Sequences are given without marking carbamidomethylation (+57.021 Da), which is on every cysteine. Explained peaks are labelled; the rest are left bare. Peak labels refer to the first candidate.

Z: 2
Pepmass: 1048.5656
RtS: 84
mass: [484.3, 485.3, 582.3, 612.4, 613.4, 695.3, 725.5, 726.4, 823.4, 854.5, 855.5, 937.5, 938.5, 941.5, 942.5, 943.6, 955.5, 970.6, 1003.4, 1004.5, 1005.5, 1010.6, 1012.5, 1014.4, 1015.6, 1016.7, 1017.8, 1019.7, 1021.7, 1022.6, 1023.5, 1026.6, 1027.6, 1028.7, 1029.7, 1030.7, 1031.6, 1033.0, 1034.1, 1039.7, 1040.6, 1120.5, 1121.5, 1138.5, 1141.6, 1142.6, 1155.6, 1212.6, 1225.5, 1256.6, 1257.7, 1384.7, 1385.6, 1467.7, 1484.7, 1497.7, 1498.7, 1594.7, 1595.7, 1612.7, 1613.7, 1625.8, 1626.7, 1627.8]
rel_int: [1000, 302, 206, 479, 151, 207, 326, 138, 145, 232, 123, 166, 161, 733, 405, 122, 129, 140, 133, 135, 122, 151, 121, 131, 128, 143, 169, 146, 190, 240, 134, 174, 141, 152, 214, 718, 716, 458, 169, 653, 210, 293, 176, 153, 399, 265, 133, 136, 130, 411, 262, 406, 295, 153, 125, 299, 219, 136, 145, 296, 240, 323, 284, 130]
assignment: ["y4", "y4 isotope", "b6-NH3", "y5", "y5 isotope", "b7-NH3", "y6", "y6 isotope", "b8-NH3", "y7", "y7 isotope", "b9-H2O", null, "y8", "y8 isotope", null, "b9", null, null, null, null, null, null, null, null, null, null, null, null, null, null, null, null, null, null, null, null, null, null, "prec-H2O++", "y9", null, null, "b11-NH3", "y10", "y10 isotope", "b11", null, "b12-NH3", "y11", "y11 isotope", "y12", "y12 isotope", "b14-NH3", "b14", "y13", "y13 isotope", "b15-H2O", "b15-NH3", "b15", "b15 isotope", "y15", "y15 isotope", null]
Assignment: QQTIGALQDTVSELQPVLR
Confidence: 0.99
Modified residues: none; Molecular formula: C90H154N26O31; Theoretical neutral mass: 2095.1273 Da; Explained intensity: 64%; Bond coverage: 11 of 18; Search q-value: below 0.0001; Observed mass: 2095.117 Da

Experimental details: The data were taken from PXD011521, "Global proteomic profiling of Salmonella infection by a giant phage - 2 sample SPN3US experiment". Proteolysis was carried out with trypsin. These spectra were measured on LTQ Orbitrap Velos. Fragment tolerance: 0.5 m/z.